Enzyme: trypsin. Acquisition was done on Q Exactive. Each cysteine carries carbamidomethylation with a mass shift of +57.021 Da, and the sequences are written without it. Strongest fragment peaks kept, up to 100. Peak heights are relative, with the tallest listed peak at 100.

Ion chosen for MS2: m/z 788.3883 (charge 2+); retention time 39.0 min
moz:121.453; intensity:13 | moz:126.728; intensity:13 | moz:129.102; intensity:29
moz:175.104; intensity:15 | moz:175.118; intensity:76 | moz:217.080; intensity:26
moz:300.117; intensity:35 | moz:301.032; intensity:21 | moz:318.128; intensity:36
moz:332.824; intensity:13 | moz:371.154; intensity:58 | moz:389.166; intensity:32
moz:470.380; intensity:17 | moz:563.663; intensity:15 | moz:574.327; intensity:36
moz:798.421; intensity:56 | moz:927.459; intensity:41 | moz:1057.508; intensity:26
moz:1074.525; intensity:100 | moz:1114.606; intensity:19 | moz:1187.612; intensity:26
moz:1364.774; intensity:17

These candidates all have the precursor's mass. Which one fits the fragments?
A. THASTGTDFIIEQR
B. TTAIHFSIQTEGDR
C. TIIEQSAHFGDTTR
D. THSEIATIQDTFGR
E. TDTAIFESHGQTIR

E fits best. Matches among the b and y ions: 1 for A, 1 for B, 1 for C, 1 for D and 9 for E.

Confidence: 0.99
Fragment ions: 175.118 (y(1)+), 574.327 (y(5)+), 798.421 (y(7)+), 927.459 (y(8)+), 1074.525 (y(9)+), 1187.612 (y(10)+), 217.080 (b(2)+), 318.128 (b(3)+), 389.166 (b(4)+), 1057.508 (y(9)-NH3+), 300.117 (b(3)-H2O+), 371.154 (b(4)-H2O+)